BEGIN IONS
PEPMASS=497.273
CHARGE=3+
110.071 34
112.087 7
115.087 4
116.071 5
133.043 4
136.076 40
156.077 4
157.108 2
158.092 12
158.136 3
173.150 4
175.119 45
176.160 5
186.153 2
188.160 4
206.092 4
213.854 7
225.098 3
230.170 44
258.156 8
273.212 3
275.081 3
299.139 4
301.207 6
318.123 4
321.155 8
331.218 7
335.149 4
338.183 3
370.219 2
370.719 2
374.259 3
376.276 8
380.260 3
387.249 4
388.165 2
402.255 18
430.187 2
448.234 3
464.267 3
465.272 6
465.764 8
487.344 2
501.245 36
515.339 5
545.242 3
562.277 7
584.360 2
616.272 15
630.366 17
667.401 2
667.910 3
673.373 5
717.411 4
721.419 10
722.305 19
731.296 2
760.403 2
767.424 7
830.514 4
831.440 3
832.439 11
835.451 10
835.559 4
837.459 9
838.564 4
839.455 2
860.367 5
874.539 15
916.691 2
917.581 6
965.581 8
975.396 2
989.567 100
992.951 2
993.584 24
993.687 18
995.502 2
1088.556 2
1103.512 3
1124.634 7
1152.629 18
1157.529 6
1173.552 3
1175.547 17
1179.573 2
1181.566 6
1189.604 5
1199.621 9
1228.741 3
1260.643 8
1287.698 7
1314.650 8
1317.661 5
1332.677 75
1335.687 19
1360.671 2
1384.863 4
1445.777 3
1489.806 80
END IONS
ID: [+229.1629]-ATK[+229.1629]DDYYR
Match probability: 99%
Also possible: nothing close
Modified residues: a TMT 6/10/11-plex tag on the N-terminus and a TMT 6/10/11-plex tag on K3; Molecular formula: C61[13C]8H106N14[15N]2O20; Calculated mass: 1488.7978 Da; Share of listed intensity explained: 47%; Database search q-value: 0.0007; Order not fixed by the main ion series: none
Peaks accounted for: 112.087 Imm-R-NH3 | 136.076 Imm-Y | 157.108 y_1-H2O+ | 158.092 y_1-NH3+ | 175.119 y_1+ | 230.170 whole tag | 273.212 a_1+ | 301.207 b_1+ | 321.155 y_2-NH3+ | 338.183 y_2+ | 374.259 a_2+ | 380.260 b_3++ | 402.255 b_2+ | 501.245 y_3+ | 616.272 y_4+ | 731.296 y_5+ | 874.539 b_4+ | 989.567 b_5+ | 1088.556 y_6+ | 1124.634 a_6+ | 1152.629 b_6+ | 1189.604 y_7+ | 1489.806 p+

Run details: The sample was obtained from Homo sapiens. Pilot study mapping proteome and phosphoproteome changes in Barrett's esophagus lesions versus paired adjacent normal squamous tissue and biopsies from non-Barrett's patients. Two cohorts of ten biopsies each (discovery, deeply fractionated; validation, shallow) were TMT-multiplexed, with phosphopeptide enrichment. Biopsies lysed in 8 M urea, homogenized, reduced/alkylated, trypsin digested, TMT-11plex labelled and pooled; offline reverse-phase fractionation (discovery cohort); TiO2 phosphopeptide enrichment; Easy nLC 1200 nanoflow LC on Q Exactive HF-X, HCD; MaxQuant search. Experimental condition: material: esophageal biopsy; multiplexed: Barrett's esophagus, paired adjacent normal and non-Barrett's control biopsies. Digestion: trypsin. Acquisition instrument: Q Exactive HF-X. Fragment m/z values are singly charged equivalents where a charge could be assigned, and as recorded otherwise.